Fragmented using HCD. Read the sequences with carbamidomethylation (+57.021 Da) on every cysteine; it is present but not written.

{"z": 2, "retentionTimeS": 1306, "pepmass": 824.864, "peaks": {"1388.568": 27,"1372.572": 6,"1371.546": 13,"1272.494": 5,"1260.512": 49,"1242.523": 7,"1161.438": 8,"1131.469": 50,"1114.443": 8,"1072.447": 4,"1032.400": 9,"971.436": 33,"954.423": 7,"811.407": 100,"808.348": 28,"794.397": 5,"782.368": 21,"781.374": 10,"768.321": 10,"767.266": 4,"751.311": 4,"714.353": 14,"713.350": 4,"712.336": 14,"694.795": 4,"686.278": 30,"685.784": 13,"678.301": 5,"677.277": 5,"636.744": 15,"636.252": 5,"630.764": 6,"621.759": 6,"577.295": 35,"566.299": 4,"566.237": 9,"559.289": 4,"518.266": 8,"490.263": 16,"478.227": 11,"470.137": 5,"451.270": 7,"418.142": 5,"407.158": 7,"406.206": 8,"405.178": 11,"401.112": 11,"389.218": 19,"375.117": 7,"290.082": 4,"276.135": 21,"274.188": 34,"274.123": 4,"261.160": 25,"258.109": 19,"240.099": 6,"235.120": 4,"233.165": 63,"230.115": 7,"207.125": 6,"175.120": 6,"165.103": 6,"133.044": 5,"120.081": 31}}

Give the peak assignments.
* 274.188 = y(2)
* 490.263 = y(4)
* 577.295 = y(5)
* 714.353 = y(6)
* 811.407 = y(7)
* 406.206 = y(7)^2
* 971.436 = y(8)
* 1131.469 = y(9)
* 566.237 = y(9)^2
* 1388.568 = y(11)
* 694.795 = y(11)^2
* 768.321 = y(12)^2
* 261.160 = b(2)
* 389.218 = b(3)
* 518.266 = b(4)
* 678.301 = b(5)
* 1072.447 = b(8)
* 1260.512 = b(10)
* 630.764 = b(10)^2
* 559.289 = y(5)-18
* 954.423 = y(8)-17
* 1114.443 = y(9)-17
* 1371.546 = y(11)-17
* 685.784 = y(11)-18^2
* 686.278 = y(11)-17^2
* 621.759 = b(10)-18^2
* 233.165 = a(2)
* 207.125 = internal PH-28
* 230.115 = internal QE-28
* 235.120 = internal PH
* 240.099 = internal QE-18
* 258.109 = internal QE
* 276.135 = internal FQ
* 290.082 = internal EC
* 405.178 = internal FQE
* 418.142 = internal QEC
* 120.081 = F immonium
* 133.044 = C(cam) immonium

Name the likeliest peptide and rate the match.
LFQECCPHSTDRV [very high, 99%]

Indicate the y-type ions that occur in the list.
y2, y4, y5, y6, y7, y8, y9, y11 and y12.